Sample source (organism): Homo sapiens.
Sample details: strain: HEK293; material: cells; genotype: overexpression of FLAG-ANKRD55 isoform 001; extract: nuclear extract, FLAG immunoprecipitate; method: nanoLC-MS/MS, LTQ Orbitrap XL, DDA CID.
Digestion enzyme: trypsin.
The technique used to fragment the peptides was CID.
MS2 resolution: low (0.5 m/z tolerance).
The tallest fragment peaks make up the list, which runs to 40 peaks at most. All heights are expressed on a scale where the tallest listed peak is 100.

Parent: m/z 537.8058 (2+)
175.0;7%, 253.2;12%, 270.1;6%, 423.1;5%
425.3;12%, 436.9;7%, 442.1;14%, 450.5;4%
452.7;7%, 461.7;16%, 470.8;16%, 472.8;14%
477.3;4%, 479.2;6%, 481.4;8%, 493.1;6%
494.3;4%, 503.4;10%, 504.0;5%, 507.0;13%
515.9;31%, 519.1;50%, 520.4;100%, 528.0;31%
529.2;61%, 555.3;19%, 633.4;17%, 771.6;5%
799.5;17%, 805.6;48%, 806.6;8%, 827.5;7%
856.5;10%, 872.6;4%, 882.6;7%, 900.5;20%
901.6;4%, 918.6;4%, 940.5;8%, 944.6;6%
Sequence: IRD(cam)LPFTR (fairly confident)
Formula: C48H79N15O13 | Mass error: -1.1 ppm | Explained intensity: 62% | Cleavages seen: 7 of 7 | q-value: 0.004 | Protein: Ankyrin repeat domain-containing protein 55 (ANKRD55, Q3KP44) | Position in protein: 557-564 | Taxon: Homo sapiens | Observed mass: 1073.597 Da
Matched peaks: 175.0 y1; 253.2 b2-17; 270.1 b2; 423.1 y3; 425.3 b3-17; 442.1 b3; 481.4 y7^2+; 503.4 y4-17; 520.4 y4; 529.2 precursor-18^2+; 555.3 b4; 633.4 y5; 771.6 a6; 799.5 b6; 805.6 y6; 806.6 y6 iso1; 872.6 a7; 882.6 b7-18; 900.5 b7; 901.6 b7 iso1; 944.6 y7-17